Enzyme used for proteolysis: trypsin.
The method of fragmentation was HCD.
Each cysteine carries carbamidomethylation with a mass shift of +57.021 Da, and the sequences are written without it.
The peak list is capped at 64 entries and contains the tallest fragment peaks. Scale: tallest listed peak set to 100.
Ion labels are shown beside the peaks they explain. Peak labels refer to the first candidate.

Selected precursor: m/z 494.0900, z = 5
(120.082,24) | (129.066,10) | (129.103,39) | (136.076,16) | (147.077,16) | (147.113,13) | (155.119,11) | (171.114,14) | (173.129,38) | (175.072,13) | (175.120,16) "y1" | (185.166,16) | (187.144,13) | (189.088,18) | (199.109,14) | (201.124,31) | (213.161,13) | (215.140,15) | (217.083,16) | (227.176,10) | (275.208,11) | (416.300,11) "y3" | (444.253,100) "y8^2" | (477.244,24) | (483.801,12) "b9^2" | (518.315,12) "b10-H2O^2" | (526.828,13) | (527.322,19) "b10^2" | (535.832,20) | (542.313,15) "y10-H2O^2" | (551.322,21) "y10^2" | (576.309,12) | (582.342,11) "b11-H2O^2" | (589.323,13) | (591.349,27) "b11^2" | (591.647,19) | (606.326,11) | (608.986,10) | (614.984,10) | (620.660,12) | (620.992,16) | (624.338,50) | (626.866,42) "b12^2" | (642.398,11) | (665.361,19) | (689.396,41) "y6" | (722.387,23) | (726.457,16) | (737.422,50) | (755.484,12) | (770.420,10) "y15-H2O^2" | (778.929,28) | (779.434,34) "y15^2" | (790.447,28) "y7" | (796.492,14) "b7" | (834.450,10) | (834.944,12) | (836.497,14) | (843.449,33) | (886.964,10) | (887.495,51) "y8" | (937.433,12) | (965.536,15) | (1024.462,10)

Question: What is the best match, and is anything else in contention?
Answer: AKRPLMVLGSQALLTPTSADKLR
Reliability: probable, 90%

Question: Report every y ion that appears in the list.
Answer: y1, y3, y6, y7, y8, y10 and y15.